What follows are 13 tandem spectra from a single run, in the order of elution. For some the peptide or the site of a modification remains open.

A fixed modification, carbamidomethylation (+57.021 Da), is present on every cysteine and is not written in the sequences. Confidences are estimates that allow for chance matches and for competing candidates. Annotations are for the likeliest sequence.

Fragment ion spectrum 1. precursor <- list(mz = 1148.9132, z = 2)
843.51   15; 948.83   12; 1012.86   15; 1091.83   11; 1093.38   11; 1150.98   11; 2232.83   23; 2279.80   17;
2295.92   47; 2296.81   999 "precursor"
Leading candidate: LCEGDQCQCM(+15.99)AAECCNFK [60%]

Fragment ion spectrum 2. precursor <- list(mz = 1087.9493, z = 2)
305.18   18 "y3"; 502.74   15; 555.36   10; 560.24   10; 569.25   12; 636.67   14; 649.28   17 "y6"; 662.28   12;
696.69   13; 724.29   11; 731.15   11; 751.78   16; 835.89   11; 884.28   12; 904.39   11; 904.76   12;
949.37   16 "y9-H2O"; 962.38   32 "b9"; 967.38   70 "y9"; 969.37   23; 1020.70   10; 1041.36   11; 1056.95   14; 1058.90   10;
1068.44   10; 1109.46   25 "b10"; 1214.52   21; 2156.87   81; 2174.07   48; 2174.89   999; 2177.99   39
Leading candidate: AEGQSNDM(+15.99)IFVGNM(+15.99)DNDGTK [90%]

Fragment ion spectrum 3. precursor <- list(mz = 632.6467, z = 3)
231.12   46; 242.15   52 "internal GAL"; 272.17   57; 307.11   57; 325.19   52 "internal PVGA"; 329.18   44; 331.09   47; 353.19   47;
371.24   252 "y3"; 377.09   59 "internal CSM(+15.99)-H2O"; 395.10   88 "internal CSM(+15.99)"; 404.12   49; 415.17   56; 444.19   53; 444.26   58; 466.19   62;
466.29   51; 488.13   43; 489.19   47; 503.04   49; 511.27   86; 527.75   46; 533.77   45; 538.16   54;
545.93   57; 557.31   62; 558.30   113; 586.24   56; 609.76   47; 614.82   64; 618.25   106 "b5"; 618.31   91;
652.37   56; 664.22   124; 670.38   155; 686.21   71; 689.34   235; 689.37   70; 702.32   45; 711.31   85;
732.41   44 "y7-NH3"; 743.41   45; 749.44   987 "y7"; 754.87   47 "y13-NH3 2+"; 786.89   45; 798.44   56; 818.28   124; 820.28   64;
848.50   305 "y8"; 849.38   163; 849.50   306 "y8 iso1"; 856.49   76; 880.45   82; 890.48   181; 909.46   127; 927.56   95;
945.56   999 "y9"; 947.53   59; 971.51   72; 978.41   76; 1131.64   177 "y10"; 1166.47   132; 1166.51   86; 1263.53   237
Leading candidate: ELQCSM(+15.99)WPVGALHPVR [90%]

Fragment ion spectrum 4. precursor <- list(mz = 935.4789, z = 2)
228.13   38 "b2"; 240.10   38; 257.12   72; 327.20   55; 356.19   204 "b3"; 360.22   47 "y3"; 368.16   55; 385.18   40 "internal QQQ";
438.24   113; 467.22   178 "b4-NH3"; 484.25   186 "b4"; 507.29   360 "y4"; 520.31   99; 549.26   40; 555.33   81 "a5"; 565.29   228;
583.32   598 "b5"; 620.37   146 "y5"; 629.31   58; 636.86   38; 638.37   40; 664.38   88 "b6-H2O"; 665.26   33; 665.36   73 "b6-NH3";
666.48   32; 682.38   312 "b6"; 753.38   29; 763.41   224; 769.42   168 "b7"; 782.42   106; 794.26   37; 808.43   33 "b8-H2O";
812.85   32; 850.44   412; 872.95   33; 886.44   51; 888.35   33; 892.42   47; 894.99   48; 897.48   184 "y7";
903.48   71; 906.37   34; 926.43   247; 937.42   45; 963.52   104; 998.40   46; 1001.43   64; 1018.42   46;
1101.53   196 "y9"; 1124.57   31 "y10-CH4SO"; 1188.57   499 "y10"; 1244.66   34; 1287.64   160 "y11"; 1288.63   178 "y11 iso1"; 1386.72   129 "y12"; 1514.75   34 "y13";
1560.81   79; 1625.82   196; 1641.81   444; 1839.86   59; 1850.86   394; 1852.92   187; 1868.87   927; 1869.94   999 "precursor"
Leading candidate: VQQQVVSGM(+15.99)NYIFNVK [99%]

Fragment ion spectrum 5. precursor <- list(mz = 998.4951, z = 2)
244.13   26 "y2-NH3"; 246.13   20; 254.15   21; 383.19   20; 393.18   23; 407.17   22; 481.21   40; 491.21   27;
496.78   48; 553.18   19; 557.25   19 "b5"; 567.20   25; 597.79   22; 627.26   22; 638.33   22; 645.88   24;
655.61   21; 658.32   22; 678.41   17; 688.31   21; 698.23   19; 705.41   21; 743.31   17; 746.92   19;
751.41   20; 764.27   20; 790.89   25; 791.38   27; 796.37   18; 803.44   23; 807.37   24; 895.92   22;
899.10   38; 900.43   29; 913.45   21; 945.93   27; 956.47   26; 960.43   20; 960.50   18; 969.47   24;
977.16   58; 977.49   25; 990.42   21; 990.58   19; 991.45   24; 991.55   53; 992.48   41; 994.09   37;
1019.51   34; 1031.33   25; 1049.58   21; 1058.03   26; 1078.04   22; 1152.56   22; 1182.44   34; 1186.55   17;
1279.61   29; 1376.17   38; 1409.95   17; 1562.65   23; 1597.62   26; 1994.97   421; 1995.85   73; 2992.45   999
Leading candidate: HYAGQMAYDLTGSLVKNK [25%]; or LSM(+15.99)LAALSESFCVIAPDR [10%]
More than one peptide fits the precursor and some of the fragments.

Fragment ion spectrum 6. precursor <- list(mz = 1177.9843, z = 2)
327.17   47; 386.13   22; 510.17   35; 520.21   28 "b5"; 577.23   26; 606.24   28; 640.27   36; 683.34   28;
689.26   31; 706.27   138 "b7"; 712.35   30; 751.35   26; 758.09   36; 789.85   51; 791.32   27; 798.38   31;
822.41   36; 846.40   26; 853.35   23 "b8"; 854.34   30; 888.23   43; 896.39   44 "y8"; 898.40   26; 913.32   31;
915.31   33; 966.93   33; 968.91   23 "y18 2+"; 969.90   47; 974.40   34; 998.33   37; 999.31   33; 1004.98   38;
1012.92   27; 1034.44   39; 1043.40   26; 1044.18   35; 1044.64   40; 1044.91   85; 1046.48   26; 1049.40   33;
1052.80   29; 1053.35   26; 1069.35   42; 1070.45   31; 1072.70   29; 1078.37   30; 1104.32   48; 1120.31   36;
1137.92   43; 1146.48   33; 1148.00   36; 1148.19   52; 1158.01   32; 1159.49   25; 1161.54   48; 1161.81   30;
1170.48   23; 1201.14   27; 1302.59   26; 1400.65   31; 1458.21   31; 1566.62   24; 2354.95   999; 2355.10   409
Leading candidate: DM(+15.99)GVTDAFSDAADFSGM(+15.99)TEEVK [60%]

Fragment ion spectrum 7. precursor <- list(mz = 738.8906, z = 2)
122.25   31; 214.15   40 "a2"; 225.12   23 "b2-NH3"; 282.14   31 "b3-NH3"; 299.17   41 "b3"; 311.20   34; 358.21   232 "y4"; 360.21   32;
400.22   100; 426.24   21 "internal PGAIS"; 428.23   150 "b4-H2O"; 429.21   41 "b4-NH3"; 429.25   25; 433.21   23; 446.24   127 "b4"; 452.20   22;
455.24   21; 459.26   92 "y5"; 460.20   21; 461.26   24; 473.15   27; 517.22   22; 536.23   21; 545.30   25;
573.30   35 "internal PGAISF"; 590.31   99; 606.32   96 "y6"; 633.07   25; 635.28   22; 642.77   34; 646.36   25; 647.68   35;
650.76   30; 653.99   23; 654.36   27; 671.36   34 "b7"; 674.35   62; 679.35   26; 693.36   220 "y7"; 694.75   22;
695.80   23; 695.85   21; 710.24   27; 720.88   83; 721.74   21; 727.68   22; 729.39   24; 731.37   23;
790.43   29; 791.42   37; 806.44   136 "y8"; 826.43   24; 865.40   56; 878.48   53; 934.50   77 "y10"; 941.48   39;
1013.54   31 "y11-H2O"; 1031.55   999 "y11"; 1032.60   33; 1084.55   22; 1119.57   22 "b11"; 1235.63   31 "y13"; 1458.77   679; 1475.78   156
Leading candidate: QLGFPGAISFTPGGK [99%]

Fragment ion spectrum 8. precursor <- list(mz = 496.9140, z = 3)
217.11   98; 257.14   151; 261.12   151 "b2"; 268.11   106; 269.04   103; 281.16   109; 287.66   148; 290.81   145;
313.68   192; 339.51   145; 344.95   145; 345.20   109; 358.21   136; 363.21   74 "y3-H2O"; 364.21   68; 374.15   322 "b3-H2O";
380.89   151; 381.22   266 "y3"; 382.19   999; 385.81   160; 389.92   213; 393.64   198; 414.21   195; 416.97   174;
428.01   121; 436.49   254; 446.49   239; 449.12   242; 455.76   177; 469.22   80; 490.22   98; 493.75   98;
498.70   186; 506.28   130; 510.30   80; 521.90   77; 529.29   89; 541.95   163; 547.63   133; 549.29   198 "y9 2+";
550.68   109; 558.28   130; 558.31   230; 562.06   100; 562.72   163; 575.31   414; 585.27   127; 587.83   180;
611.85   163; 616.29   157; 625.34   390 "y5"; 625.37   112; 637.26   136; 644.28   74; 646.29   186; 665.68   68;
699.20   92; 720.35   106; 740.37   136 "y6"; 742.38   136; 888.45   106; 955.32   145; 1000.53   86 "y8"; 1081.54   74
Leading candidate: YPMPIFDPFHPK [90%]

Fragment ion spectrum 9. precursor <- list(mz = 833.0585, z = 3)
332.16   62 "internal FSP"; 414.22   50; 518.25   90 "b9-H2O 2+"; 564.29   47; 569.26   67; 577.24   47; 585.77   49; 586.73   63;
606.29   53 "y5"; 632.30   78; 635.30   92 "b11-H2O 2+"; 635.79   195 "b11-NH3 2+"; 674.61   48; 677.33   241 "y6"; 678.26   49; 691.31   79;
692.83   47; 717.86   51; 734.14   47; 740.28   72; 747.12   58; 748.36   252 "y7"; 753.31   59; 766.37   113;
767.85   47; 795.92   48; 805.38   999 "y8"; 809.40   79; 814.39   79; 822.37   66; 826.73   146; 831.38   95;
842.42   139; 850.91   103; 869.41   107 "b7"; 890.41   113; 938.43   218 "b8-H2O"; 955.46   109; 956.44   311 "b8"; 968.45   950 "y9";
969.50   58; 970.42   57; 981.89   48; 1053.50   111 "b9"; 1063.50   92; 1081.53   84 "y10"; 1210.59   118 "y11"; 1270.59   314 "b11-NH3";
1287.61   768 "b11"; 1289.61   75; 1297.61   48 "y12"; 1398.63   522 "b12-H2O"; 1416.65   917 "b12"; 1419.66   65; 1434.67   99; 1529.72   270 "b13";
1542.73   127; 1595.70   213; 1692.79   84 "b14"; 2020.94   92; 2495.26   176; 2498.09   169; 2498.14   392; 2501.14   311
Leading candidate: VEEVHQFSPFSEIYGAAQMEAK [99%]

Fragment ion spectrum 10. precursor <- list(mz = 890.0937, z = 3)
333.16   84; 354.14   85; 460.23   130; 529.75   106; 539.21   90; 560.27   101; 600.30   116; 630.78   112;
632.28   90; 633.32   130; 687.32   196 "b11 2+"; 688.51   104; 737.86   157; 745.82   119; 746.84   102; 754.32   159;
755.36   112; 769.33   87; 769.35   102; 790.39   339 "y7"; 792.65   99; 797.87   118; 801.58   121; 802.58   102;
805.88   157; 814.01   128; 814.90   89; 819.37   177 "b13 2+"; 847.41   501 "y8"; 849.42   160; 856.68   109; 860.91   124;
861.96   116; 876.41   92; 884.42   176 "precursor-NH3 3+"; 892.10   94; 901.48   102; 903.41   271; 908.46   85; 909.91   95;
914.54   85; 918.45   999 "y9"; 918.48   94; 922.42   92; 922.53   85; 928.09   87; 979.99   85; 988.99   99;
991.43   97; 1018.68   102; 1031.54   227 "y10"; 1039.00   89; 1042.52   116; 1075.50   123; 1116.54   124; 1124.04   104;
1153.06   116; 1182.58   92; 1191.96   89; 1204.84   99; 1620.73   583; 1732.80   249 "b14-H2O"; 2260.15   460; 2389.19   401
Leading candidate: LGDYINWHNLM(+15.99)YTIAGSAQVEEK [60%]

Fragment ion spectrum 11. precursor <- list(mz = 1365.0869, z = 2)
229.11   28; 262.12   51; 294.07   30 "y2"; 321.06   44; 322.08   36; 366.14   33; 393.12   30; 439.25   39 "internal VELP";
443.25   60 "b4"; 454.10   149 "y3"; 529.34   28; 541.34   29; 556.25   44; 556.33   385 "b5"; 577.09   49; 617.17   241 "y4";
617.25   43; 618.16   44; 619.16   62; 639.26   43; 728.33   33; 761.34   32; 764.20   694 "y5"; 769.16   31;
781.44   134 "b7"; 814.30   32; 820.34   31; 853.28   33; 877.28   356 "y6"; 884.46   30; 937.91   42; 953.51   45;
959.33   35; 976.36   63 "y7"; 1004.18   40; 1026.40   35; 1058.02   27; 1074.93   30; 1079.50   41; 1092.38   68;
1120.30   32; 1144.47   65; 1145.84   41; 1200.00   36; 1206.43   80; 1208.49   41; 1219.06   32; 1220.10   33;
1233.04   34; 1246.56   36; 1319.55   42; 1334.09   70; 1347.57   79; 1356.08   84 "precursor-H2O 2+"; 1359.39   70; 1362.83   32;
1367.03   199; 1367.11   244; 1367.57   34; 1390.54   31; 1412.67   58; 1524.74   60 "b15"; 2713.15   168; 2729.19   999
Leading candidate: TLVELPQGNGDDTALNDVIM(+15.99)YCCD [90%]

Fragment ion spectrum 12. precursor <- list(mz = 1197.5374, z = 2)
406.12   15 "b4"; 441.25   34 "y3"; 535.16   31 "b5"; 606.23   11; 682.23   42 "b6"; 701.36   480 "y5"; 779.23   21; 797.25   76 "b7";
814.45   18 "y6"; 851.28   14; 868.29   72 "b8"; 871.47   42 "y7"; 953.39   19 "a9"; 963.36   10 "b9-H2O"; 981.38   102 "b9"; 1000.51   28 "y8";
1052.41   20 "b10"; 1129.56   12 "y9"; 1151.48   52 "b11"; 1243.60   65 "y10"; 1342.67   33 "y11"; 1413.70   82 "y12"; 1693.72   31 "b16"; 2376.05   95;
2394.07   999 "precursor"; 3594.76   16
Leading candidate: CGGMEFDAIAVNEEGIPYFFK [99%]

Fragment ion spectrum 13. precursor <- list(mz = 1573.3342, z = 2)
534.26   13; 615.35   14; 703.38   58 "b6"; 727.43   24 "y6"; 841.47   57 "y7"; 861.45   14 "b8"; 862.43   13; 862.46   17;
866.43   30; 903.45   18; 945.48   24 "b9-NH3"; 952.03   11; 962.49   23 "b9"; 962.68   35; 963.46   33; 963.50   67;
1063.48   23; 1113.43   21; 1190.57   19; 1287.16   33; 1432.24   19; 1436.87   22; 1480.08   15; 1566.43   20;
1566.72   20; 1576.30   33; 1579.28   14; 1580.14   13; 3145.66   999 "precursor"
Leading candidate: TVNLFQSATPYTPSLSELIIENIEQPLK [60%]

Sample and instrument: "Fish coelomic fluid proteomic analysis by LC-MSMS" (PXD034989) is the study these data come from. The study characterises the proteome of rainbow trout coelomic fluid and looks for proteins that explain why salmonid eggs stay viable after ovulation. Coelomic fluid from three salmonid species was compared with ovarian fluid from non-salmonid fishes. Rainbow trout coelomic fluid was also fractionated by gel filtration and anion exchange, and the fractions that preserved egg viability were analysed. The peptides result from digestion with trypsin. The mass spectrometer was timsTOF Pro.